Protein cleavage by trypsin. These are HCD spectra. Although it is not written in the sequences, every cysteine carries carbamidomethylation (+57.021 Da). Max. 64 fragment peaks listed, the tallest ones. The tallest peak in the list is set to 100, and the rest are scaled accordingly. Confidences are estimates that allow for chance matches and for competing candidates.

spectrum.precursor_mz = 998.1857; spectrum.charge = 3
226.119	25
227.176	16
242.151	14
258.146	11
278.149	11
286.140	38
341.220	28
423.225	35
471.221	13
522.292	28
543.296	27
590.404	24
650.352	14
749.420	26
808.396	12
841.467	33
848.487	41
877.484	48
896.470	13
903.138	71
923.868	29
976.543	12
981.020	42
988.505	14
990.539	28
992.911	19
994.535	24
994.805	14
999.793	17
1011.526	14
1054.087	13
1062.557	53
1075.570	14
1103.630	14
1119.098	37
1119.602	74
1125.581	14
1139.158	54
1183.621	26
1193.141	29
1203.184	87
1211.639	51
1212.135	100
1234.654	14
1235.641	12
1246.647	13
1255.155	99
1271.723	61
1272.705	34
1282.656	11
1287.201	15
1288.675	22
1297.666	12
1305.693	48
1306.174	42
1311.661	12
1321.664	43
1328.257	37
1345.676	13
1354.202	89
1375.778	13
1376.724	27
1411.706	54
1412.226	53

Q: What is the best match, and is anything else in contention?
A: AVDPTSGQLYGLARELSDEIQVQVFEK (prob. 99%)

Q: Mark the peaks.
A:
423.225 → y3+
522.292 → y4+
650.352 → y5+
749.420 → y6+
877.484 → y7+
1119.602 → y9+
1321.664 → y11+
981.020 → y17++
1062.557 → y18++
1119.098 → y19++
1211.639 → y21++
1255.155 → y22++
1305.693 → y23++
1354.202 → y24++
903.138 → y24+++
1411.706 → y25++
286.140 → b3+
1246.647 → y22-NH3++
1345.676 → y24-NH3++
258.146 → a3+
242.151 → internal-QL
341.220 → internal-IQV
471.221 → internal-PTSGQ
1212.135 → y21++ 13C